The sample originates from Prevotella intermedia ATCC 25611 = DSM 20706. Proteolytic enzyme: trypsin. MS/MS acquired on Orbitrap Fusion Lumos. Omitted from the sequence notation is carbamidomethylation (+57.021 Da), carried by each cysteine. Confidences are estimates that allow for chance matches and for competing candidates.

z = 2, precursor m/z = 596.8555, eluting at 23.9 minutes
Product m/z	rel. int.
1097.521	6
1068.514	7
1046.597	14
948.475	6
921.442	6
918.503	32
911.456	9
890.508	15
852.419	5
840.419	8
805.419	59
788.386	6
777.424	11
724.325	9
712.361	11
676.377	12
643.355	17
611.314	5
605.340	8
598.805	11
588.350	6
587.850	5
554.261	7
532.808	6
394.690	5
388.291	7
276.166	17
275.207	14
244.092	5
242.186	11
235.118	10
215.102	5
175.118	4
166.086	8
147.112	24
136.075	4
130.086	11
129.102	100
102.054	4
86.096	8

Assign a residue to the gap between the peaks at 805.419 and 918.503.
The residue matching the gap of 113.084 is leucine or isoleucine (L/I), residue mass 113.084.

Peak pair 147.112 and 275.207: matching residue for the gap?
The step is 128.095; lysine (K) has residue mass 128.095 and matches it.

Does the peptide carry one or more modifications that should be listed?
The answer is no.

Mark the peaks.
86.096	L/I immonium
102.054	E immonium
129.102	y_1-H2O+
130.086	y_1-NH3+
136.075	Y immonium
147.112	y_1+
242.186	internal LK
275.207	y_2+
388.291	y_3+
587.850	precursor-H2O++
588.350	precursor-H2O++ 13C
605.340	b_5+
676.377	b_6+
777.424	a_7+
788.386	b_7-NH3+
805.419	b_7+
890.508	a_8+
918.503	b_8+
1046.597	b_9+

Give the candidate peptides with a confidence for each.
RTAYLAELKK
How sure: almost certain

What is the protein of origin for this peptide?
Uncharacterized protein (CUC04_01025, A0A2G9IEW5), residues 219 to 228 (shared; other genes: 13).

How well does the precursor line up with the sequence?
Compared with the calculated m/z (596.8561), the error amounts to -0.9 ppm.

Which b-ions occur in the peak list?
b5, b6, b7, b8 and b9.

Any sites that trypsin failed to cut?
2, on the C-terminal side of R1 and K9.